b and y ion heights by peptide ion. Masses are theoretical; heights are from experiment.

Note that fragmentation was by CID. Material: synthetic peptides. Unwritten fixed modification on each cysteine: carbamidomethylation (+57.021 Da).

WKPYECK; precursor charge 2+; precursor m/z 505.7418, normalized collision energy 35
307.143(6) (y2) / 315.182(13) (b2) / 412.702(1) (y6(2+)) /
696.302(100) (y5) / 704.340(4) (b5) / 824.397(1) (y6)

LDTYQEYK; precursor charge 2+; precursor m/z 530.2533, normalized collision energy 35
229.118(26) (b2) / 310.176(21) (y2) / 330.166(7) (b3) /
416.198(7) (y6(2+)) / 439.219(10) (y3) / 493.229(2) (b4) /
567.277(24) (y4) / 621.288(4) (b5) / 730.341(25) (y5) /
750.330(8) (b6) / 831.388(100) (y6) / 913.394(7) (b7) /
946.415(20) (y7)

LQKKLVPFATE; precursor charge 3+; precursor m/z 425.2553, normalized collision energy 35
148.060(15) (y1) / 242.150(6) (b2) / 249.108(13) (y2) /
306.216(2) (b5(2+)) / 355.750(26) (b6(2+)) / 370.245(6) (b3) /
404.276(13) (b7(2+)) / 477.810(4) (b8(2+)) / 498.340(2) (b4) /
513.329(40) (b9(2+)) / 564.266(100) (y5) / 710.492(1) (b6)

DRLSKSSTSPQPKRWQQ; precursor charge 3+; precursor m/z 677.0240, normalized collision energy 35
272.135(4) (b2) / 385.219(2) (b3) / 421.735(13) (y6(2+)) /
461.214(4) (y3) / 472.251(8) (b4) / 481.749(4) (b9(2+)) /
485.764(2) (y7(2+)) / 530.275(4) (b10(2+)) / 534.291(42) (y8(2+)) /
577.807(12) (y9(2+)) / 594.304(13) (b11(2+)) / 600.346(8) (b5) /
617.315(17) (y4) / 628.331(50) (y10(2+)) / 642.831(4) (b12(2+)) /
687.378(2) (b6) / 706.878(2) (b13(2+)) / 715.363(6) (y12(2+)) /
745.410(8) (y5) / 774.410(6) (b7) / 779.410(4) (y13(2+)) /
784.929(12) (b14(2+)) / 822.926(4) (y14(2+)) / 842.463(100) (y6) /
875.458(6) (b8) / 877.968(6) (b15(2+)) / 879.468(15) (y15(2+)) /
941.998(12) (b16(2+)) / 962.490(19) (b9) / 970.522(6) (y7) /
1067.574(21) (y8) / 1154.607(2) (y9) / 1187.601(8) (b11)

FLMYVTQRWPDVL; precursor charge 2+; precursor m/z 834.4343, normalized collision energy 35
392.200(3) (b3) / 443.250(35) (y4) / 520.273(3) (b8(2+)) /
555.264(7) (b4) / 613.313(7) (b9(2+)) / 629.329(35) (y5) /
638.838(4) (y10(2+)) / 654.332(15) (b5) / 661.839(9) (b10(2+)) /
704.358(13) (y11(2+)) / 719.353(27) (b11(2+)) / 755.380(14) (b6) /
760.900(11) (y12(2+)) / 768.887(98) (b12(2+)) / 785.430(22) (y6) /
883.438(7) (b7) / 913.489(11) (y7) / 1014.537(30) (y8) /
1039.539(41) (b8) / 1113.605(11) (y9) / 1225.619(100) (b9) /
1276.668(6) (y10) / 1407.709(3) (y11)

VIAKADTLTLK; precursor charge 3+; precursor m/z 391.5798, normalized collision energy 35
213.160(8) (b2) / 361.245(2) (y3) / 445.271(1) (y8(2+)) /
480.790(100) (y9(2+)) / 537.332(15) (y10(2+)) / 761.440(2) (y7)

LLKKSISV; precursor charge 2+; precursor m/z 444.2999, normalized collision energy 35
205.118(14) (y2) / 227.175(36) (b2) / 242.186(3) (b4(2+)) /
267.168(3) (y5(2+)) / 285.702(5) (b5(2+)) / 318.202(14) (y3) /
331.216(34) (y6(2+)) / 342.244(5) (b6(2+)) / 355.270(8) (b3) /
385.760(100) (b7(2+)) / 387.758(80) (y7(2+)) / 405.234(8) (y4) /
483.365(3) (b4) / 533.329(12) (y5) / 570.397(5) (b5) /
661.424(73) (y6) / 683.481(15) (b6) / 770.513(20) (b7) /
774.508(10) (y7)

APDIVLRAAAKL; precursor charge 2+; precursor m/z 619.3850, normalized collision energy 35
260.197(14) (y2) / 284.124(15) (b3) / 315.208(1) (y6(2+)) /
331.234(12) (y3) / 371.750(2) (y7(2+)) / 383.235(3) (b7(2+)) /
397.208(19) (b4) / 402.271(4) (y4) / 418.753(7) (b8(2+)) /
421.285(4) (y8(2+)) / 454.272(7) (b9(2+)) / 473.308(11) (y5) /
477.827(34) (y9(2+)) / 489.790(11) (b10(2+)) / 496.277(17) (b5) /
535.340(30) (y10(2+)) / 553.838(53) (b11(2+)) / 583.866(47) (y11(2+)) /
609.361(15) (b6) / 629.409(18) (y6) / 742.493(34) (y7) /
765.462(17) (b7) / 836.499(12) (b8) / 841.562(41) (y8) /
907.536(55) (b9) / 954.646(11) (y9) / 978.573(100) (b10) /
1069.673(10) (y10) / 1106.668(2) (b11)

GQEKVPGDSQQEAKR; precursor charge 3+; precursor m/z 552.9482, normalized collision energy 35
175.119(7) (y1) / 186.087(10) (b2) / 187.629(2) (y3(2+)) /
222.116(2) (b4(2+)) / 303.214(4) (y2) / 315.130(10) (b3) /
316.180(3) (y5(2+)) / 374.251(19) (y3) / 380.209(2) (y6(2+)) /
406.201(3) (b8(2+)) / 423.725(100) (y7(2+)) / 443.225(10) (b4) /
449.717(6) (b9(2+)) / 481.239(8) (y8(2+)) / 503.294(25) (y4) /
509.749(6) (y9(2+)) / 513.746(2) (b10(2+)) / 542.293(51) (b5) /
558.276(56) (y10(2+)) / 577.775(4) (b11(2+)) / 607.810(51) (y11(2+)) /
631.352(38) (y5) / 639.346(1) (b6) / 642.297(4) (b12(2+)) /
671.857(30) (y12(2+)) / 677.815(1) (b13(2+)) / 696.367(2) (b7) /
736.379(41) (y13(2+)) / 741.863(2) (b14(2+)) / 759.411(7) (y6) /
811.394(31) (b8) / 846.443(10) (y7) / 898.427(4) (b9) /
961.470(2) (y8) / 1018.491(4) (y9) / 1026.485(3) (b10) /
1115.544(11) (y10)

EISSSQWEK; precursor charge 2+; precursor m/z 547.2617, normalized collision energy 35
243.134(18) (b2) / 276.155(18) (y2) / 330.166(5) (b3) /
382.682(1) (y6(2+)) / 417.198(16) (b4) / 426.198(100) (y7(2+)) /
462.235(42) (y3) / 482.740(2) (y8(2+)) / 504.230(3) (b5) /
590.293(38) (y4) / 632.289(2) (b6) / 677.325(76) (y5) /
764.357(38) (y6) / 818.368(9) (b7) / 851.389(96) (y7) /
947.411(18) (b8) / 964.473(1) (y8)

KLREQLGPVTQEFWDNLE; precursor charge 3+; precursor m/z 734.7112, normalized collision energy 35
261.145(3) (y2) / 384.740(4) (b6(2+)) / 413.251(2) (b7(2+)) /
461.777(1) (b8(2+)) / 490.214(3) (y4) / 511.311(20) (b9(2+)) /
561.835(4) (b10(2+)) / 625.864(11) (b11(2+)) / 676.294(8) (y5) /
690.386(16) (b12(2+)) / 763.920(25) (b13(2+)) / 823.362(3) (y6) /
856.960(34) (b14(2+)) / 914.473(16) (b15(2+)) / 952.405(2) (y7) /
971.495(68) (b16(2+)) / 1021.615(2) (b9) / 1028.036(100) (b17(2+)) /
1080.463(2) (y8) / 1181.511(5) (y9) / 1434.654(1) (y12)

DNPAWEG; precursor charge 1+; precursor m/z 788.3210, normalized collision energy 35
327.130(2) (b3) / 391.161(4) (y3) / 398.167(16) (b4) /
462.198(1) (y4) / 559.251(50) (y5) / 584.246(60) (b5) /
673.294(7) (y6) / 713.289(100) (b6)

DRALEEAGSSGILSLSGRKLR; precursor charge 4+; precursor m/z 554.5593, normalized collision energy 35
175.119(9) (y1) / 208.653(4) (y3(2+)) / 228.632(7) (b4(2+)) /
272.135(4) (b2) / 277.184(2) (y7(3+)) / 288.203(16) (y2) /
293.153(5) (b5(2+)) / 306.194(4) (y8(3+)) / 315.214(5) (y5(2+)) /
343.172(7) (b3) / 343.889(5) (y9(3+)) / 357.674(13) (b6(2+)) /
358.730(5) (y6(2+)) / 381.584(5) (y10(3+)) / 393.193(27) (b7(2+)) /
400.591(9) (y11(3+)) / 415.272(18) (y7(2+)) / 416.298(5) (y3) /
421.704(22) (b8(2+)) / 429.602(15) (y12(3+)) / 456.257(27) (b4) /
458.788(65) (y8(2+)) / 465.220(22) (b9(2+)) / 477.619(38) (y14(3+)) /
501.298(35) (y15(3+)) / 508.736(18) (b10(2+)) / 515.330(80) (y9(2+)) /
544.313(65) (y16(3+)) / 572.399(27) (y4) / 585.299(29) (b5) /
587.327(16) (y17(3+)) / 593.789(15) (b12(2+)) / 600.383(73) (y11(2+)) /
600.646(64) (b18(3+)) / 625.022(20) (y18(3+)) / 629.421(20) (y5) /
643.899(65) (y12(2+)) / 648.701(13) (y19(3+)) / 650.331(38) (b13(2+)) /
681.039(18) (b20(3+)) / 687.415(44) (y13(2+)) / 693.847(18) (b14(2+)) /
700.734(24) (y20(3+)) / 714.342(45) (b6) / 716.453(100) (y6) /
750.389(4) (b15(2+)) / 751.444(27) (y15(2+)) / 785.379(24) (b7) /
793.905(9) (b16(2+)) / 815.965(5) (y16(2+)) / 822.415(2) (b17(2+)) /
829.537(2) (y7) / 842.400(11) (b8) / 880.487(4) (y17(2+)) /
929.432(2) (b9) / 972.547(4) (y19(2+)) / 1016.464(4) (b10)

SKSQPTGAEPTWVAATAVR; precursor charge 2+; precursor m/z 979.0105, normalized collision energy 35
345.224(2) (y3) / 431.225(5) (b4) / 446.272(5) (y4) /
517.309(5) (y5) / 542.767(3) (b11(2+)) / 588.346(14) (y6) /
629.325(3) (b6) / 636.341(3) (y12(2+)) / 686.347(2) (b7) /
687.415(10) (y7) / 757.384(10) (b8) / 763.902(33) (y15(2+)) /
827.931(3) (y16(2+)) / 842.420(1) (b17(2+)) / 871.447(3) (y17(2+)) /
873.494(7) (y8) / 886.427(27) (b9) / 935.495(13) (y18(2+)) /
1071.595(100) (y10) / 1084.527(2) (b11) / 1200.637(40) (y11) /
1270.606(5) (b12) / 1271.674(12) (y12) / 1328.696(23) (y13) /
1369.675(7) (b13) / 1429.743(9) (y14) / 1440.712(4) (b14) /
1511.749(2) (b15) / 1526.796(100) (y15) / 1612.797(2) (b16) /
1654.855(2) (y16) / 1741.887(6) (y17) / 1782.902(4) (b18)